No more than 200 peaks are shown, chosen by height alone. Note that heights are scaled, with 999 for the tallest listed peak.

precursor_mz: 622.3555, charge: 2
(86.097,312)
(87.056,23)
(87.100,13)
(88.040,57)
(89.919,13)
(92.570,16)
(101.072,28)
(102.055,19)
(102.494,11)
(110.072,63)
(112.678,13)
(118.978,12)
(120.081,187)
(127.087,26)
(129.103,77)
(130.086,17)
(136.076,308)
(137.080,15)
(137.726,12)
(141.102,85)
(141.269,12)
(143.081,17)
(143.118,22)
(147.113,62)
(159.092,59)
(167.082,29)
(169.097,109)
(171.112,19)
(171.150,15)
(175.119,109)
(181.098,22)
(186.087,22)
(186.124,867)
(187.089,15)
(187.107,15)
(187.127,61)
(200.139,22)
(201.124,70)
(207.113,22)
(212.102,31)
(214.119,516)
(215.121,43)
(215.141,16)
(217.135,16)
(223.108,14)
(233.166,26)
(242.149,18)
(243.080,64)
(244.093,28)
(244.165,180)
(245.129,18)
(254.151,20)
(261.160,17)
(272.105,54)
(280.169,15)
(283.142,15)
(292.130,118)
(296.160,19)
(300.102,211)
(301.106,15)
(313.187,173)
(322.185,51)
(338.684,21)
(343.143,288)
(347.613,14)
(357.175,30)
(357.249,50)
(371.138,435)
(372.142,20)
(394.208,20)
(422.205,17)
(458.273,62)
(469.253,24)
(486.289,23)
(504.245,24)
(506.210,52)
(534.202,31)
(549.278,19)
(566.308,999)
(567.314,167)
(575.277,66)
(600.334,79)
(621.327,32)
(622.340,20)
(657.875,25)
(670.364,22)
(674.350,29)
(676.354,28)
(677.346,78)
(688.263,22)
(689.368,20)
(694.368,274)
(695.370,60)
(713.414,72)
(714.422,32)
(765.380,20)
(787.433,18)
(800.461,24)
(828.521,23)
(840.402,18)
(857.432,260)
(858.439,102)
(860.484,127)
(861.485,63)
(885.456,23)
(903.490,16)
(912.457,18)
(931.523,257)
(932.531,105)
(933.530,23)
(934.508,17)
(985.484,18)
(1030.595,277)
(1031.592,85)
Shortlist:
* NVVAFLNELPK: 0.99
Modifications: none
Explained intensity: 41%
Protein: Nuclear RNA export factor 1 (NXF1, Q9UBU9)
Residues: 461-471
Species: Homo sapiens
Fragment assignments:
| m/z | ion |
|---|---|
| 86.097 | L/I immonium |
| 87.056 | a1 |
| 87.100 | L/I immonium 13C |
| 102.055 | E immonium |
| 120.081 | F immonium |
| 129.103 | y1-H2O |
| 130.086 | y1-NH3 |
| 147.113 | y1 |
| 186.124 | a2 |
| 187.127 | a2 13C |
| 214.119 | b2 |
| 215.121 | b2 13C |
| 244.165 | y2 |
| 296.160 | b3-NH3 |
| 313.187 | b3 |
| 357.175 | internal LNE |
| 357.249 | y3 |
| 486.289 | y4 |
| 504.245 | internal FLNE |
| 600.334 | y5 |
| 713.414 | y6 |
| 714.422 | y6 13C |
| 860.484 | y7 |
| 861.485 | y7 13C |
| 931.523 | y8 |
| 932.531 | y8 13C |
| 933.530 | y8 13C2 |
| 1030.595 | y9 |
| 1031.592 | y9 13C |

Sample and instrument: This one is from Homo sapiens. The sample: run type: fraction series; strain: Hep3B; material: cells; health: hepatocellular carcinoma; method: Q Exactive, data-dependent LC-MS/MS; fraction: fraction 14. Tandem mass spectra were obtained by HCD.